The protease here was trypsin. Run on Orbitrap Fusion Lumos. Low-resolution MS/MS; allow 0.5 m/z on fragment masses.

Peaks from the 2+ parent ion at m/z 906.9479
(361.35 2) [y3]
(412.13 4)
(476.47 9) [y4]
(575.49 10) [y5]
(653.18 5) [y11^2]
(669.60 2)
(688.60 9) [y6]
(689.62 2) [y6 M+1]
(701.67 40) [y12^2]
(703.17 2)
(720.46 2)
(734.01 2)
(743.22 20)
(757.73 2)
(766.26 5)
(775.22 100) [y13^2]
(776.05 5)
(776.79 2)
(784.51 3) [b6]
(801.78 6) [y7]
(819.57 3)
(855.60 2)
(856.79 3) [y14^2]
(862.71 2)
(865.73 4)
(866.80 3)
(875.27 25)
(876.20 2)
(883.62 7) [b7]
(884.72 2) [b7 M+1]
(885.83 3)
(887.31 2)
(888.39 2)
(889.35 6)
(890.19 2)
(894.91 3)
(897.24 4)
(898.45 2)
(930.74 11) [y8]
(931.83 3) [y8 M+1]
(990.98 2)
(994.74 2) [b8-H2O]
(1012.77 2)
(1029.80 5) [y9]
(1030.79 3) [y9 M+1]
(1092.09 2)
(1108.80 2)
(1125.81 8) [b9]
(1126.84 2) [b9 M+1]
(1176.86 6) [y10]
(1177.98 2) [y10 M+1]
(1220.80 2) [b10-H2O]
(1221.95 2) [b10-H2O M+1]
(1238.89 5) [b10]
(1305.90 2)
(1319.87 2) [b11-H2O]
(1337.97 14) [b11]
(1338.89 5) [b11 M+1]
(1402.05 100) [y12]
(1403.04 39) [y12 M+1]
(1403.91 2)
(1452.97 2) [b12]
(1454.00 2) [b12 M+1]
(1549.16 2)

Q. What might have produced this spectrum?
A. TYM[+15.9949]PQM[+15.9949]VELLVDSVR
P(correct): 99%
Competing matches: nothing close

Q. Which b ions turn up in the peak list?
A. b6, b7, b9, b10, b11 and b12.